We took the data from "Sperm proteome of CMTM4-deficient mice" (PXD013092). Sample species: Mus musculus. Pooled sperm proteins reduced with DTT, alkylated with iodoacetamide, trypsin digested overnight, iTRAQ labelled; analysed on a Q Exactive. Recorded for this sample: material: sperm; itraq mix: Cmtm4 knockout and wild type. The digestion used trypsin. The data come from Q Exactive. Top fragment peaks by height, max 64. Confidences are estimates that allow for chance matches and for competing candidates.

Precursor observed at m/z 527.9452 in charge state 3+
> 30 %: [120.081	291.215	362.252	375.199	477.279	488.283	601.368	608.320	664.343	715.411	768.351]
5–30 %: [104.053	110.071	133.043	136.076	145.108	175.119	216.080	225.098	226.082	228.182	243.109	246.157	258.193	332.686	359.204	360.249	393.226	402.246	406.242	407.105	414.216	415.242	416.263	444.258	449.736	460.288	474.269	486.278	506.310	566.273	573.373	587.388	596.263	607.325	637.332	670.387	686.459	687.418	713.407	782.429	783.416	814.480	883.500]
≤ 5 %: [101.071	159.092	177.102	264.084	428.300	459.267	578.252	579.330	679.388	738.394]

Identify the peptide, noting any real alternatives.
1. (itraq4)-TELLNVC(cam)MDAK(itraq4) | very strong

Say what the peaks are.
104.053 Imm-M, 133.043 Imm-C(cam), 145.108 cleaved tag, 246.157 b1, 291.215 y1, 362.252 y2, 375.199 b2, 407.105 internal C(cam)MD, 459.267 y3-H2O, 460.288 a3, 477.279 y3, 488.283 b3, 573.373 a4, 601.368 b4, 608.320 y4, 687.418 a5, 715.411 b5, 768.351 y5, 814.480 b6

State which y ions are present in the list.
y1, y2, y3, y4 and y5.